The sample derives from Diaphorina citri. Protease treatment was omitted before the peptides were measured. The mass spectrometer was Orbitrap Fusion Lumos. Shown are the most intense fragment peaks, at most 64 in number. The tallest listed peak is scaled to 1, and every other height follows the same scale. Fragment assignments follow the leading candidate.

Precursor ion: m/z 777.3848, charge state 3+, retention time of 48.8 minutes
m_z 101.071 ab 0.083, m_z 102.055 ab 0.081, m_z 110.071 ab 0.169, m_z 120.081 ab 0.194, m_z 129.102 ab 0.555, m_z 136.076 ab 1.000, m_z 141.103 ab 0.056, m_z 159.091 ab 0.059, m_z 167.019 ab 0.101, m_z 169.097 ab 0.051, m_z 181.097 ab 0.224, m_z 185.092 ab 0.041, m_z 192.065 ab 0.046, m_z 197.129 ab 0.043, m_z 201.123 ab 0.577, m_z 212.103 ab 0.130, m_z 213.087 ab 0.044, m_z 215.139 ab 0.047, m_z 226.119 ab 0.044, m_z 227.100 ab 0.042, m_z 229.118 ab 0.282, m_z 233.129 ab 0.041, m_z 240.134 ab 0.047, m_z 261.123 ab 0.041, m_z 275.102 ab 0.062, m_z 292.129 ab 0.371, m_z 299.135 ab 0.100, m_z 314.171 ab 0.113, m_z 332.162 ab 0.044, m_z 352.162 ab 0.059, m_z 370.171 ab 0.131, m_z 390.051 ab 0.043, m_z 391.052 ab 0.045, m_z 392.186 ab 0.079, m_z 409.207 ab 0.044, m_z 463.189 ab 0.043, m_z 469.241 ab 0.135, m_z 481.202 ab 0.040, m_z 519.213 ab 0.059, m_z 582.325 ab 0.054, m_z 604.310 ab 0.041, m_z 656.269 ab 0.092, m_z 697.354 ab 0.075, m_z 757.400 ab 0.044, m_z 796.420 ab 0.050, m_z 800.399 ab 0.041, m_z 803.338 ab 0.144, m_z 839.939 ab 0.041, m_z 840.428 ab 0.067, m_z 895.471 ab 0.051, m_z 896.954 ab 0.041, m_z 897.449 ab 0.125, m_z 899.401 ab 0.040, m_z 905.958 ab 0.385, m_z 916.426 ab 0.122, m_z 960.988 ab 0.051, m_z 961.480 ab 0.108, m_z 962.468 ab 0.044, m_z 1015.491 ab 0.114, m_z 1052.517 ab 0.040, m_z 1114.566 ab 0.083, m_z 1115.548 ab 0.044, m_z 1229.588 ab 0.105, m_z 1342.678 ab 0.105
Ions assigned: y4 = 519.213 | y5 +H = 656.269 | y6 +F = 803.338 | y7 +I = 916.426 | y8 +V = 1015.491 | y9 +V = 1114.566 | y10 +D = 1229.588 | y11 +L = 1342.678 | y14++ +SAV = 800.399 | y16++ +PN = 905.958 | b2 +DI = 229.118 | b3 +Y = 392.186 | y7-NH3 = 899.401 | y16-H2O++ = 896.954 | y17-H2O++ = 960.988 | y17-NH3++ = 961.480 | b16-H2O++ = 897.449 | a2 = 201.123 | internal PN = 212.103 | internal QP = 226.119 | internal YQ = 292.129 | internal PNS = 299.135 | internal DVV = 314.171 | internal PNSA = 370.171 | internal PNSAV = 469.241 | internal PNSAVL = 582.325 | immonium Q = 101.071 | immonium H = 110.071 | immonium F = 120.081 | immonium Y = 136.076
Peptide call: DIYQPNSAVLDVVIFHRDDN 0.99
Calculated mass: 2329.1339 Da | Precursor mass error: -0.6 ppm | Explained intensity: 68% | Cleavages seen: 12 of 19 | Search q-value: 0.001 | Source protein: Allergen Cr-PI (LOC103514781, A0A1S4EI64) | Residues: 994-1013 | Organism: Diaphorina citri